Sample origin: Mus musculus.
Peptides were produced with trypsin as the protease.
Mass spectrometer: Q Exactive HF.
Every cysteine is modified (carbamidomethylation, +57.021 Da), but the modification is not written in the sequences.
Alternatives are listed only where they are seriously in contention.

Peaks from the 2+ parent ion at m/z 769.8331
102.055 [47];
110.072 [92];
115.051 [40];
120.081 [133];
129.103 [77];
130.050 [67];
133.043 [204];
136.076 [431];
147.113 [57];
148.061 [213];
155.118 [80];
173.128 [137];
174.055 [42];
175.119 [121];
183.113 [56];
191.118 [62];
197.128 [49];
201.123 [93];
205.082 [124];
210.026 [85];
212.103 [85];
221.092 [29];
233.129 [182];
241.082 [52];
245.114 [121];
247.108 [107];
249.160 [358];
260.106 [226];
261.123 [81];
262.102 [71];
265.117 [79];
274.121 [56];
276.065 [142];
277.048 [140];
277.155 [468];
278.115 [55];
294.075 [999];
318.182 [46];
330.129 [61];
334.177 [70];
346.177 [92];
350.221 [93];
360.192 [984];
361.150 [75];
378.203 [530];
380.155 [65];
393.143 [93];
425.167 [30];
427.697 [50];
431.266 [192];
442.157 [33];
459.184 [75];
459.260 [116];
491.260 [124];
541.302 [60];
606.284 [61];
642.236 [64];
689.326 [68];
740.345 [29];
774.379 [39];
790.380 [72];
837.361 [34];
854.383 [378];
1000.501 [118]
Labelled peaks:
m/z 102.055: imm E
m/z 110.072: imm H
m/z 130.050: y1-H2O
m/z 136.076: imm Y
m/z 148.061: y1
m/z 205.082: y2
m/z 262.102: y3
m/z 350.221: b3
m/z 425.167: y4
m/z 427.697: b7++
m/z 740.345: b6
m/z 790.380: b7-CH4SO
m/z 837.361: b7-NH3
m/z 854.383: b7
Plausible peptides:
  VLHM(ox)DQNPYYGGE (probable)
Modifications: oxidation on M4
Theoretical neutral mass: 1537.6507 Da
Precursor error: +0.6 ppm
Share of listed intensity explained: 19%
Cleavages seen: 7 of 12
Measured neutral mass: 1537.652 Da
Termini: one end was not made by the enzyme
Residues whose order the peaks leave open: V1-H3, M4-Q6, P8-Y9